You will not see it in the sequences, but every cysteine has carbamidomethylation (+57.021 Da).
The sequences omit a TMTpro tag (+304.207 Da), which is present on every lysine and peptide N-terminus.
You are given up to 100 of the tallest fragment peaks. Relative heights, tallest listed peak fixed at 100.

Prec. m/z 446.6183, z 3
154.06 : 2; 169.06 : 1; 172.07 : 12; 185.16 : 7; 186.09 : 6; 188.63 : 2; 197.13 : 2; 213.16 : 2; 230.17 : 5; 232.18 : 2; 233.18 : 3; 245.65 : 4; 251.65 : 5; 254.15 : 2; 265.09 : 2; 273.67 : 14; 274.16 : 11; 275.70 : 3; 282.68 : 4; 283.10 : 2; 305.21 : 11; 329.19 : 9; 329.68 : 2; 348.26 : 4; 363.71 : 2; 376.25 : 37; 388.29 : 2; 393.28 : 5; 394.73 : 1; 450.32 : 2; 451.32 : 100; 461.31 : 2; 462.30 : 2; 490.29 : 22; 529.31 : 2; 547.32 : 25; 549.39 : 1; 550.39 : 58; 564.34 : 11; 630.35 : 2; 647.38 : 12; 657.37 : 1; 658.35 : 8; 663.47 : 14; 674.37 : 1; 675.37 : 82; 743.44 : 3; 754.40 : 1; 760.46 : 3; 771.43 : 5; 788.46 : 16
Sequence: ANGQLVK
Certainty: 99%
Modified residues: only the fixed ones
Chemical formula: C47[13C]14H106N12[15N]4O16
Bonds covered: 6 of 6
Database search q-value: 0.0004
Specificity: one end was not made by the enzyme
Order not fixed by the main ion series: none
Peak labels: 451.32 = y1 +K, 550.39 = y2 +V, 275.70 = y2(2+), 663.47 = y3 +L, 376.25 = b1 +A, 490.29 = b2 +N, 547.32 = b3 +G, 675.37 = b4 +Q, 788.46 = b5 +L, 529.31 = b3-18, 657.37 = b4-18, 658.35 = b4-17, 771.43 = b5-17, 348.26 = a1, 462.30 = a2, 647.38 = a4, 760.46 = a5, 172.07 = int(NG), 185.16 = int(LV-28), 186.09 = int(GQ), 213.16 = int(LV), 305.21 = cleaved tag

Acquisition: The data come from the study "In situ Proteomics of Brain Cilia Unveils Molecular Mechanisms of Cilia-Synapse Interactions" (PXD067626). Organism(s): Mus musculus. Streptavidin bead enrichment of biotinylated proteins, on-bead trypsin digestion, TMTpro labelling, pooling, high-pH reversed-phase fractionation (6 or 12 fractions); nanoLC on Accucore C18 with FAIMS on Orbitrap Exploris 480 or Ascend, HCD MS2. The sample: extract: streptavidin-enriched biotinylated proteins; fraction: fraction 8. Protease used: trypsin. Fragmentation = HCD.